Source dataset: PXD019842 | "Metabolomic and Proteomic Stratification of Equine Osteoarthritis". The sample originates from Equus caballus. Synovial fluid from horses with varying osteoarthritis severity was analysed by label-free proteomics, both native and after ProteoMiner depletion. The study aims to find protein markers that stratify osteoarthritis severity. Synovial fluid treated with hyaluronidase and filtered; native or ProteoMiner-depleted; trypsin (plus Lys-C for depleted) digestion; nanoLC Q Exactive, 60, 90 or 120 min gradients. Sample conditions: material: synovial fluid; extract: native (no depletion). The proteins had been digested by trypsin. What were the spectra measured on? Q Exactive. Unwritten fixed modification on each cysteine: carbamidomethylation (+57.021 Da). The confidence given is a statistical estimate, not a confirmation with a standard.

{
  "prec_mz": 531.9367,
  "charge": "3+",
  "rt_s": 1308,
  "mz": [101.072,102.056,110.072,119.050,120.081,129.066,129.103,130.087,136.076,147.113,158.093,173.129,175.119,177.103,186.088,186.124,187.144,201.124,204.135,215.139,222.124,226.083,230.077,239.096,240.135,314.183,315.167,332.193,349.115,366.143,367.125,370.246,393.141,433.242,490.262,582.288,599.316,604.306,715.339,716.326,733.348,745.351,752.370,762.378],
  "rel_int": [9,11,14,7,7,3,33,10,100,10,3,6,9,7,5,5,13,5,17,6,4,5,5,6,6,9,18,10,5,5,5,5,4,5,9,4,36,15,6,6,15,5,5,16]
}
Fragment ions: 147.113 is y1, 204.135 is y2, 332.193 is y3, 433.242 is y4, 490.262 is y5, 604.306 is y6, 733.348 is y7, 370.246 is b3, 599.316 is b5, 762.378 is b6, 129.103 is y1-H2O, 130.087 is y1-NH3, 186.124 is y2-H2O, 314.183 is y3-H2O, 315.167 is y3-NH3, 715.339 is y7-H2O, 716.326 is y7-NH3, 240.135 is b2-NH3, 582.288 is b5-NH3, 745.351 is b6-NH3, 158.093 is internal QG-CO, 186.088 is internal QG, 230.077 is internal ND, 393.141 is internal NDY, 101.072 is immonium Q, 102.056 is immonium E, 136.076 is immonium Y
Candidate sequences:
  KQINDYVENGTQGK (very high, 99%)
Mods: none | Molecular formula: C67H108N20O25 | Calculated monoisotopic mass: 1592.7794 Da | Precursor mass error: +5.5 ppm | Share of listed intensity explained: 77% | Backbone bonds with an ion: 10 of 13 | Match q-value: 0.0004 | Precursor neutral mass: 1592.788 Da | Stretches of unproven order: K1-I3, N4-D5